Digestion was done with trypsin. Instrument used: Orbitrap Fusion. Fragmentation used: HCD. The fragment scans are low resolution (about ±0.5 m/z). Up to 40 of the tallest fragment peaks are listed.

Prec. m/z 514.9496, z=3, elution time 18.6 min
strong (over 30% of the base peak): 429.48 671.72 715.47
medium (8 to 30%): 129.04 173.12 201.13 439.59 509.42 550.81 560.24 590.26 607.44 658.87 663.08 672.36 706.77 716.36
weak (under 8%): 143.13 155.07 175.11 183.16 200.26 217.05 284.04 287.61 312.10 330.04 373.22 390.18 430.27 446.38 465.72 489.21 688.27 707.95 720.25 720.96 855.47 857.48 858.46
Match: LSEIRQQQGLSQR
Chance of being right: 0.99
Formula: C63H111N23O22
Error: -0.3 ppm
Share of listed intensity explained: 52%
Backbone bonds with an ion: 8 of 12
Neutral mass: 1541.827 Da
Assigned peaks:
- 173.12: a2
- 175.11: y1
- 183.16: b2-H2O
- 201.13: b2
- 312.10: b3-H2O
- 330.04: b3
- 373.22: y3-NH3
- 390.18: y3
- 550.81: y9^2
- 560.24: y5
- 607.44: y10^2
- 663.08: y11-H2O^2
- 671.72: y11^2
- 688.27: y6
- 715.47: y12^2
- 855.47: b7